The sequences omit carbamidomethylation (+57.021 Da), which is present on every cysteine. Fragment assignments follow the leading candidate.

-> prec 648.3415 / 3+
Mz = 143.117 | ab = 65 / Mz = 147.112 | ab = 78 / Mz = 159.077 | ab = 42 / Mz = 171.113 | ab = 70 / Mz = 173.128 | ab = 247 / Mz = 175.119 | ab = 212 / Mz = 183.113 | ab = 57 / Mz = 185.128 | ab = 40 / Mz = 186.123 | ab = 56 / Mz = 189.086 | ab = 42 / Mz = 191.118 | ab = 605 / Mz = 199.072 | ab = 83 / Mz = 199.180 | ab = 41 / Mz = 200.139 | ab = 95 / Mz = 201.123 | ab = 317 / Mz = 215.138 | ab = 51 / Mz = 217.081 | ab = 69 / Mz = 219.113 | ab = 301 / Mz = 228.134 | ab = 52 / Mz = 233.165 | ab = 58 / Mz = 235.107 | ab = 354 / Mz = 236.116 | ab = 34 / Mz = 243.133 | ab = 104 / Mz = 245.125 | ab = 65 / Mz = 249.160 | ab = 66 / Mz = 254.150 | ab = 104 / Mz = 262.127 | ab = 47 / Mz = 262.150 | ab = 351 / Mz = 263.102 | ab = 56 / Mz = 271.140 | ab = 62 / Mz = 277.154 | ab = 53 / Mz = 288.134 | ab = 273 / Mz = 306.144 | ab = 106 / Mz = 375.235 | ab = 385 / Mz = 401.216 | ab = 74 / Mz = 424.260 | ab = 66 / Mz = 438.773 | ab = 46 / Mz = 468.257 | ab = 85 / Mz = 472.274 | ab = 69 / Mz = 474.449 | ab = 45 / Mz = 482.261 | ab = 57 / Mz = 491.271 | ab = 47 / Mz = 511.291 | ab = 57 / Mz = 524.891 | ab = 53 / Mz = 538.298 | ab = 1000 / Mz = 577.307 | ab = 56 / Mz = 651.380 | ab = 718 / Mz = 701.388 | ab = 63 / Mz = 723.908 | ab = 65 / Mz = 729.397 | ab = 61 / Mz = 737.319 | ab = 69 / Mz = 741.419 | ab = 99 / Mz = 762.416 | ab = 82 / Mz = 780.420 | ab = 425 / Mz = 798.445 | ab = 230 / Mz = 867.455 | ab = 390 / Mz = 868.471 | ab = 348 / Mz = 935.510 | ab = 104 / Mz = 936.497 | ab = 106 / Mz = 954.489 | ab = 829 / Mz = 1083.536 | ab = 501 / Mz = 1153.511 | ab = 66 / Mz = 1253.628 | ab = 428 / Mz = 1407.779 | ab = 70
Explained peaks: 175.119 (y1 +R); 262.150 (y2 +S); 375.235 (y3 +L); 538.298 (y4 +Y); 651.380 (y5 +L); 780.420 (y6 +E); 867.455 (y7 +S); 954.489 (y8 +S); 1083.536 (y9 +E); 1253.628 (y11 +GL); 936.497 (y17^2+); 219.113 (b2 +AF); 306.144 (b3 +S); 245.125 (y2-NH3); 762.416 (y6-H2O); 288.134 (b3-H2O); 401.216 (b4-H2O); 729.397 (b8-H2O); 191.118 (a2); 143.117 (internal LG-CO); 159.077 (internal AS); 171.113 (internal LG); 173.128 (internal SL-CO); 183.113 (internal SL-H2O); 185.128 (internal LA); 189.086 (internal ES-CO); 199.072 (internal ES-H2O); 201.123 (internal SL); 215.138 (internal LE-CO); 217.081 (internal ES); 235.107 (internal FS); 243.133 (internal LE); 249.160 (internal LY-CO); 277.154 (internal LY)
Candidate: AFSLASLGLESSELYLSR
Posterior probability: 99%
Elemental formula: C87H139N21O29
Calculated monoisotopic mass: 1942.0048 Da
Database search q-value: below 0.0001
Protein: RIP metalloprotease RseP (B9G79_00735, A0A1Z3N3Y7)
Observed mass: 1942.003 Da
Residues the ladder does not order: L4-L7, G8-L9

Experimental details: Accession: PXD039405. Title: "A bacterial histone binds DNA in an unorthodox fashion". Recorded for this sample: organism: Bdellovibrio bacteriovorus; material: cells; extract: whole cell extract; method: Q Exactive, HCD, 120 min gradient. Digestion protease: trypsin. Fragmentation technique: HCD.